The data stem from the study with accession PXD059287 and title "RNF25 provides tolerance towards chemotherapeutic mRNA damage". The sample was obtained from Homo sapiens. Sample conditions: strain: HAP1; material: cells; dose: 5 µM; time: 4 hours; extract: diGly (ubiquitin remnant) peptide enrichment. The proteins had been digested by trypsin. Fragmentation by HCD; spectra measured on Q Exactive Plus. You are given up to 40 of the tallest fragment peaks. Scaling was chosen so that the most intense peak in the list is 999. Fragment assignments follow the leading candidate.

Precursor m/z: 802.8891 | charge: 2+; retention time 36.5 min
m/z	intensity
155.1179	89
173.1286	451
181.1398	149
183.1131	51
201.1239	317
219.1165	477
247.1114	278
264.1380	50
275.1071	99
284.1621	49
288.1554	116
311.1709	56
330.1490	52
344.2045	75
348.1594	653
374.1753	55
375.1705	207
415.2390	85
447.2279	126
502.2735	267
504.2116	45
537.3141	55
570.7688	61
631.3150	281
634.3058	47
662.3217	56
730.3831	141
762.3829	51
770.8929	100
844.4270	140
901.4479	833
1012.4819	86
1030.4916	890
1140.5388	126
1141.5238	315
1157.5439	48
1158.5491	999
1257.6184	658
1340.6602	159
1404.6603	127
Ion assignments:
a2: 173.1286
y1: 181.1398
b2-H2O: 183.1131
b2: 201.1239
VM[Oxidation]-CO internal: 219.1165
VM[Oxidation] internal: 247.1114
b3-CH4SO: 284.1621
b3-H2O: 330.1490
y2: 344.2045
b3: 348.1594
M[Oxidation]VQ internal: 375.1705
y3: 415.2390
b4: 447.2279
y4: 502.2735
M[Oxidation]VQE internal: 504.2116
y10-H2O²⁺: 570.7688
y5: 631.3150
y6: 730.3831
precursor-CH4SO²⁺: 770.8929
y7: 844.4270
y8: 901.4479
y9-H2O: 1012.4819
y9: 1030.4916
y10-H2O: 1140.5388
y10-NH3: 1141.5238
y10: 1158.5491
y11: 1257.6184
y12-CH4SO: 1340.6602
y12: 1404.6603
Likeliest peptide: TVM[Oxidation]VQEGNVESAYR[Label:13C(6)]
P(correct): 99%
Other candidates: none
Chemical formula: C60[13C]6H107N19O25S | Monoisotopic mass: 1603.7608 Da | Error: +1.8 ppm | Matched intensity: 92% | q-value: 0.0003 | Source protein: Small ribosomal subunit protein bS21m (MRPS21, P82921) | Location: 11-24 | Precursor neutral mass: 1603.764 Da